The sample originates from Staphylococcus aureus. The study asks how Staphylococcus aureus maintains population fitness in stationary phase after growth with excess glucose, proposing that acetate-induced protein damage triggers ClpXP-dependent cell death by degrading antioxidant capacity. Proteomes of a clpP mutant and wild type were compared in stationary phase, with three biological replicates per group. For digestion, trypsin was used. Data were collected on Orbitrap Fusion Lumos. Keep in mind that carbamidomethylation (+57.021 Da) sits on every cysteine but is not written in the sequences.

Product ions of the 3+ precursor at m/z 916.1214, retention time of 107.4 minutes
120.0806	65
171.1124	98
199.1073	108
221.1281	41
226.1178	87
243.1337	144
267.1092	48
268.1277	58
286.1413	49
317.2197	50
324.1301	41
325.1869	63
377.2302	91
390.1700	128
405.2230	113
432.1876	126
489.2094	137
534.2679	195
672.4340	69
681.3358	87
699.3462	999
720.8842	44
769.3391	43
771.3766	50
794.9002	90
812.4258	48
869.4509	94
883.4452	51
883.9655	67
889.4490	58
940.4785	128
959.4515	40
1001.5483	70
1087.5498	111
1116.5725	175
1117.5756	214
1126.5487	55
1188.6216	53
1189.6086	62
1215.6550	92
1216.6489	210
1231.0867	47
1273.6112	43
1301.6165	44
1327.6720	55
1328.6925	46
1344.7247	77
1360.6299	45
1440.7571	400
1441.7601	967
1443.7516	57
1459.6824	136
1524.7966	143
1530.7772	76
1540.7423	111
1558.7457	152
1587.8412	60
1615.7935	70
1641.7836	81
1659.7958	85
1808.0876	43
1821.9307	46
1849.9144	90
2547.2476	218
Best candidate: TPSFSVNRPGEETGVTFAGIPLGHEF - confident
PTMs: none
Formula: C124H184N32O39
Mass error: +0.9 ppm
Intensity explained: 43%
Backbone bonds with an ion: 13 of 25
Protein's organism: Staphylococcus aureus
Precursor neutral mass: 2745.342 Da
Termini: one end was not made by the enzyme
Stretches of unproven order: T1-P2, F4-R8, P9-E12, T13-G14, P21-L22, H24-F26
Marked peaks: [(432.1876, "y3"), (489.2094, "y4"), (699.3462, "y6"), (812.4258, "y7"), (869.4509, "y8"), (940.4785, "y9"), (1087.5498, "y10"), (1188.6216, "y11"), (199.1073, "b2"), (286.1413, "b3"), (889.4490, "b8"), (1301.6165, "b12"), (1459.6824, "b14"), (1558.7457, "b15"), (1659.7958, "b16"), (681.3358, "y6-H2O"), (268.1277, "b3-H2O"), (1540.7423, "b15-H2O"), (771.3766, "b15-NH3++"), (1641.7836, "b16-H2O"), (959.4515, "b19-NH3++"), (171.1124, "a2"), (1273.6112, "a12"), (324.1301, "internal GHE"), (405.2230, "internal PLGH"), (534.2679, "internal PLGHE"), (120.0806, "imm(F)")]